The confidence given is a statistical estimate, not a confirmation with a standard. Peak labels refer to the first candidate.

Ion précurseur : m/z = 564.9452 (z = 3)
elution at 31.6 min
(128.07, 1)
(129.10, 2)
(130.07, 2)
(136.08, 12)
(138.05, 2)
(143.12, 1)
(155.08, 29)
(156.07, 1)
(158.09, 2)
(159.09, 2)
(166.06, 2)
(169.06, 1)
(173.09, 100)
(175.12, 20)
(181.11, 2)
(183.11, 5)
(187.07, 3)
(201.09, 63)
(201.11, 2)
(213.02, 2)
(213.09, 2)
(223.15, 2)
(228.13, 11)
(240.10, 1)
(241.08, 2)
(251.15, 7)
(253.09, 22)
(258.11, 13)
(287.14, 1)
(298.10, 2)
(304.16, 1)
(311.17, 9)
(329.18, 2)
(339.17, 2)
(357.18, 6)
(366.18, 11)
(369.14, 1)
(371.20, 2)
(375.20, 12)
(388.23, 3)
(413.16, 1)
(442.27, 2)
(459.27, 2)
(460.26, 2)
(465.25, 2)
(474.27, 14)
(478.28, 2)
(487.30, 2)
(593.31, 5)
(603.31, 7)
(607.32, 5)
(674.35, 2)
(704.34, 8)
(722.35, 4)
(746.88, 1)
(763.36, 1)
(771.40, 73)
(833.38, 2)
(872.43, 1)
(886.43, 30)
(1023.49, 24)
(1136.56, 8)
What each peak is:
| m/z | ion |
|---|---|
| 175.12 | y1 +R |
| 304.16 | y2 +E |
| 375.20 | y3 +A |
| 474.27 | y4 +V |
| 603.31 | y5 +E |
| 674.35 | y6 +A |
| 771.40 | y7 +P |
| 886.43 | y8 +D |
| 1023.49 | y9 +H |
| 1136.56 | y10 +L |
| 746.88 | y14²⁺ |
| 201.09 | b2 +AE |
| 158.09 | y1-NH3 |
| 287.14 | y2-NH3 |
| 369.14 | b4-H2O |
| 173.09 | a2 |
| 169.06 | internal EG-H2O |
| 187.07 | internal EG |
| 213.09 | internal DP |
| 223.15 | internal LH-CO |
| 228.13 | internal GAV |
| 240.10 | internal EGA-H2O |
| 251.15 | internal LH |
| 253.09 | internal HD |
| 258.11 | internal EGA |
| 357.18 | internal EGAV |
| 366.18 | internal LHD |
| 413.16 | internal DPAE |
| 465.25 | internal VLHD |
Leading candidate: AEEGAVLHDPAEVAER
Estimated probability: 98%
PTMs: none | Chemical formula: C71H113N21O27 | Theoretical neutral mass: 1691.8115 Da | Error: +1.4 ppm | Explained intensity: 78% | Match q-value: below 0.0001 | Order not shown by the fragments: A1-E2, E3-V6

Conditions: The biological source of the sample is Microbacterium sp. The proteins underwent trypsin digestion. Spectra were acquired on Q Exactive HF.